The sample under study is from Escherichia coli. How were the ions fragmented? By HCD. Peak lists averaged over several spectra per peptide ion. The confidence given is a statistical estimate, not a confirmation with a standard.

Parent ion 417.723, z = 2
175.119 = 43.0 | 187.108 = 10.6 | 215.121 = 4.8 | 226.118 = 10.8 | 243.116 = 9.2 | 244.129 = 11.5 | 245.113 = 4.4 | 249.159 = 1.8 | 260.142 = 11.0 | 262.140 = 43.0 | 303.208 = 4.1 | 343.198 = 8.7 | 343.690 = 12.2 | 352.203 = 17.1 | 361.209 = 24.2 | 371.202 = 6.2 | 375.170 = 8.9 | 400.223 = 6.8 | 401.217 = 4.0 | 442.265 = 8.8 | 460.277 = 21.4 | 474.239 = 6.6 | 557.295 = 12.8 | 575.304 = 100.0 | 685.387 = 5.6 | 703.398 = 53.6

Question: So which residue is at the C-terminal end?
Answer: Lysine, written K.

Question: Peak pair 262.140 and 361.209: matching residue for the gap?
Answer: The separation is 99.069, consistent with valine (V) at residue mass 99.068.

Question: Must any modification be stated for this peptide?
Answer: No, there is none to report.

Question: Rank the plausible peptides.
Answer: MKDVVDK [99%]

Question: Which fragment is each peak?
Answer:
* 575.304 = y(5)
* 703.398 = y(6)
* 262.140 = y(2)
* 361.209 = y(3)
* 460.277 = y(4)
* 352.203 = y(6)++
* 557.295 = y(5)-H2O
* 343.690 = y(6)-NH3++
* 244.129 = y(2)-H2O
* 260.142 = b(2)
* 243.116 = b(2)-NH3
* 375.170 = b(3)
* 442.265 = y(4)-H2O
* 343.198 = y(3)-H2O
* 474.239 = b(4)
* 685.387 = y(6)-H2O
* 245.113 = y(2)-NH3

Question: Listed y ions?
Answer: y2, y3, y4, y5 and y6.